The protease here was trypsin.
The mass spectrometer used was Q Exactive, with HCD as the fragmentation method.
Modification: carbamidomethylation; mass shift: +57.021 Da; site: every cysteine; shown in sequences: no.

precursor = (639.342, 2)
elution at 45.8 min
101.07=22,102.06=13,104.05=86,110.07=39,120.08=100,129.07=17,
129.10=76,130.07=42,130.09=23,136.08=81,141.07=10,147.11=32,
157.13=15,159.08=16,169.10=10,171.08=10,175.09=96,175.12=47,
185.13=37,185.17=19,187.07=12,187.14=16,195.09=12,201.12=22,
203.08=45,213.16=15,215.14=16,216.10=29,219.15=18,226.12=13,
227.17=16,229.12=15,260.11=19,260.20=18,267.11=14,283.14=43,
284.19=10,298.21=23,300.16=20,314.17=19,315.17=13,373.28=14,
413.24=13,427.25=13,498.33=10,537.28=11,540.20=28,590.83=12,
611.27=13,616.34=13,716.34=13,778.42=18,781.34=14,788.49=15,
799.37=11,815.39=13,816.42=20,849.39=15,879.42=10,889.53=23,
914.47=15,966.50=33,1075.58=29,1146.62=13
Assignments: 147.11 (y1), 260.20 (y2), 373.28 (y3), 788.49 (y7), 889.53 (y8), 1075.58 (y10), 1146.62 (y11), 203.08 (b2), 260.11 (b3), 129.10 (y1-H2O), 130.09 (y1-NH3), 175.09 (a2), 102.06 (Imm-E), 104.05 (Imm-M)
Ranked matches:
- MAGETSNTLLLK, probability 99%
PTMs: none; Formula: C54H96N14O19S; Order not shown by the fragments: S6-L9